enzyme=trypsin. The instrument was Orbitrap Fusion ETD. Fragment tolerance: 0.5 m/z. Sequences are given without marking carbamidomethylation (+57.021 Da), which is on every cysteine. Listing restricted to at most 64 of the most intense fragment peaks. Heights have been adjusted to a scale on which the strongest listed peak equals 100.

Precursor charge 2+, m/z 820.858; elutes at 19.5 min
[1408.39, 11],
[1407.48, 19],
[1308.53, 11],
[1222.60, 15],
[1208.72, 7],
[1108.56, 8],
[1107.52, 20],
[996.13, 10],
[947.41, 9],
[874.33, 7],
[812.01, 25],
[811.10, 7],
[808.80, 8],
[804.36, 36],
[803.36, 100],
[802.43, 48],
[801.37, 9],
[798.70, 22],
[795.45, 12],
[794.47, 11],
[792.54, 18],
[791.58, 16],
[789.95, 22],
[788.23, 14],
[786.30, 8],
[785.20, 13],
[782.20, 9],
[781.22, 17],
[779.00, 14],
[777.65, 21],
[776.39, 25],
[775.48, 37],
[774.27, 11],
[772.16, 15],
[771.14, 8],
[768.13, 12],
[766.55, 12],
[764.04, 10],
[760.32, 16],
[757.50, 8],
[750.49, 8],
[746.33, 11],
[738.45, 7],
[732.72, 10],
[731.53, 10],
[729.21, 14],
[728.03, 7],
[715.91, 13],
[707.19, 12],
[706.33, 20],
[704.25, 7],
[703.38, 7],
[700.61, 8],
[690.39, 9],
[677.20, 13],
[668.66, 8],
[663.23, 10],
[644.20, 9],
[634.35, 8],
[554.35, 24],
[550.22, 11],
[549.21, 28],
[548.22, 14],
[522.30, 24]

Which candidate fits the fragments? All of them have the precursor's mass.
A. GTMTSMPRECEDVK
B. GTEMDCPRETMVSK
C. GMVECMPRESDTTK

Chosen: B (GTEMDCPRETMVSK). A count of matched b and y ions gives 3 for A, 10 for B and 2 for C.

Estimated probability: 99%
Assigned peaks: 1107.52 = y9; 554.35 = y9 2+; 1222.60 = y10; 792.54 = y13 2+; 1308.53 = b11; 1407.48 = b12; 548.22 = y5-NH3; 947.41 = b8 or y8; 812.01 = p-H2O 2+; 1108.56 = y9 M+1; 1408.39 = b12 M+1